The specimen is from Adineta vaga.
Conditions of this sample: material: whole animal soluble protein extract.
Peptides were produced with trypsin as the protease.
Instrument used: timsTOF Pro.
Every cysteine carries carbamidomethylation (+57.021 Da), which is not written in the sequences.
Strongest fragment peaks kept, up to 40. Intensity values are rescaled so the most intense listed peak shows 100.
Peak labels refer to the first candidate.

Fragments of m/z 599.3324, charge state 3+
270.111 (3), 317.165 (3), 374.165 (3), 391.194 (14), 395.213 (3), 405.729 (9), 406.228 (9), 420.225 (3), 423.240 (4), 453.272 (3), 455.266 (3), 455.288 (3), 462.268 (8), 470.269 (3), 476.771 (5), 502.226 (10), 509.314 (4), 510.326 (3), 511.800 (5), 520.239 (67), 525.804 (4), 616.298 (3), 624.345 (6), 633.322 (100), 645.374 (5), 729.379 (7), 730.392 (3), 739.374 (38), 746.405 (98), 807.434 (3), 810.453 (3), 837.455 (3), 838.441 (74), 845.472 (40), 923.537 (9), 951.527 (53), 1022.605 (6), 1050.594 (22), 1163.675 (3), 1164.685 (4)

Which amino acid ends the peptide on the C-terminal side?
It is arginine (R).

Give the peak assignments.
y5^2 317.165, y3-NH3 374.165, y3 391.194, y7^2 423.240, internal VLLE 455.288, internal VRVD 470.269, y4-H2O 502.226, b5 509.314, y4 520.239, b10^2 525.804, y5-NH3 616.298, b6 624.345, y5 633.322, y6-NH3 729.379, b7 739.374, y6 746.405, b8 838.441, y7 845.472, a9 923.537, b9 951.527, a10 1022.605, b10 1050.594, b11 1163.675, b11 13C 1164.685

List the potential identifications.
GPVRVDDVLVLLESER (99%)

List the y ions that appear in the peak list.
y3, y4, y5, y6 and y7.

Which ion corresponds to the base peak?
You are looking at y5 at m/z 633.322, which corresponds to the last 5 residues (LESER), charge 1+.

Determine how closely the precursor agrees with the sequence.
The calculated value is m/z 599.3353, and the resulting error is -4.8 ppm.

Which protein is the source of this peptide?
Small ribosomal subunit protein eS28 (EDS130_LOCUS19299, A0A813V7E0, Adineta ricciae), residues 49 to 64; the same sequence is also encoded elsewhere (other genes: 2).